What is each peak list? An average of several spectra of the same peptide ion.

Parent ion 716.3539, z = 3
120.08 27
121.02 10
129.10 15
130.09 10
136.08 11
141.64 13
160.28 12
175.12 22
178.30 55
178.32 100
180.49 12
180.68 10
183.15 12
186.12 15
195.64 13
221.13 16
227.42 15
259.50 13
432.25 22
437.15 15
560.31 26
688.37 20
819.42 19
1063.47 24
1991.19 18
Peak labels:
m/z 175.12: y1
m/z 186.12: b2
m/z 432.25: y4
m/z 560.31: y5
m/z 688.37: y6
m/z 819.42: y7
m/z 1063.47: y9
Peptide call: GKPVDDM[+15.9949]LLVDEMQQSLGR
Estimated probability: 90%
Not ruled out: none in contention
Modifications: oxidation on M7
Theoretical neutral mass: 2146.0398 Da
Bond coverage: 7 of 18
Organism: Escherichia coli
Order not fixed by the main ion series: G1-K2, P3-V10, D11-E12, S16-G18

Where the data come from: The sample was sourced from Escherichia coli. The fragmentation method was HCD.